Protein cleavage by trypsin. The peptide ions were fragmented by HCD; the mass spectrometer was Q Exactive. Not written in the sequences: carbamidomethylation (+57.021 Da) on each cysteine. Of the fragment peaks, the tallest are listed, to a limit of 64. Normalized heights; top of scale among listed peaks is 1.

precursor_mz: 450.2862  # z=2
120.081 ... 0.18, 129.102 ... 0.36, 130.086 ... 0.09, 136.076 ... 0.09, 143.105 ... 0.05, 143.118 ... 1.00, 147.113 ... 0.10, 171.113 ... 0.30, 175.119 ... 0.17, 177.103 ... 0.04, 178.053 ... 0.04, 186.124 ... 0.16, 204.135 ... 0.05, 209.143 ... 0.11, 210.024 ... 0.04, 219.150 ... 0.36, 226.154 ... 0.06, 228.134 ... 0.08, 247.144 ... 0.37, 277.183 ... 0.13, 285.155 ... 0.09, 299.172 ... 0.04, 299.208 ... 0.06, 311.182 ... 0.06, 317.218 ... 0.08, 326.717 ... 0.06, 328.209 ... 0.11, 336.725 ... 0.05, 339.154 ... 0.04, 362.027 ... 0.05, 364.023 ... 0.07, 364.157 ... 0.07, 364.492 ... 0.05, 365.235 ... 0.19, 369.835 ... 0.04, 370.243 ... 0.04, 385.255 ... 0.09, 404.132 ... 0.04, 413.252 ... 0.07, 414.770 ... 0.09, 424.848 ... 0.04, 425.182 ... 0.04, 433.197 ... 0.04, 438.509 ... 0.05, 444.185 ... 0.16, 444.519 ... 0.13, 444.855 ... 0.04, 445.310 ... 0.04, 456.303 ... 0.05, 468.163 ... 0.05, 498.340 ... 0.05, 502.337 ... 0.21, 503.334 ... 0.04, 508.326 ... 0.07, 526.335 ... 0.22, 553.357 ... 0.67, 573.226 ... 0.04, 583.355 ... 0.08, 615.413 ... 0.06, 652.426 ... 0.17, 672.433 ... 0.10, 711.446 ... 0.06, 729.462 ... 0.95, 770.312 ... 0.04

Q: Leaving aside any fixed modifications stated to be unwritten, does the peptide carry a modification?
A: No reportable modification.

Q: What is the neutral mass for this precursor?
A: With 1.00728 as the proton mass, (m/z − 1.00728) × 2 = 898.558 Da.

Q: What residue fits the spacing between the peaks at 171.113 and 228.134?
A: The peaks are 57.021 apart, matching glycine (G) with residue mass 57.021.

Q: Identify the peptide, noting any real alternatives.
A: AVGGLGKLGK (confident, 99%)

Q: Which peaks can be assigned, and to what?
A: y(1)-H2O = 129.10, y(1)-NH3 = 130.09, a(2) = 143.12, y(1) = 147.11, b(2) = 171.11, y(2)-H2O = 186.12, y(2) = 204.14, b(3) = 228.13, b(4) = 285.16, y(3)-H2O = 299.21, y(3) = 317.22, y(7)-NH3^2 = 328.21, y(7)^2 = 336.73, y(8)^2 = 365.24, y(9)^2 = 414.77, y(4) = 445.31, y(5) = 502.34, b(7) = 583.36, y(6) = 615.41, y(8) = 729.46

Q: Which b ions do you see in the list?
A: b2, b3, b4 and b7.

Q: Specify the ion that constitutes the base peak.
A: m/z 143.118 is identified as a(2), representing the first 2 residues (AV), charge 1+, minus CO.

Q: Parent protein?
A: Dermcidin (DCD, P81605, Homo sapiens), residues 76 to 85.

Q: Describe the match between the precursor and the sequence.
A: Computed m/z 450.2873, giving -2.4 ppm error.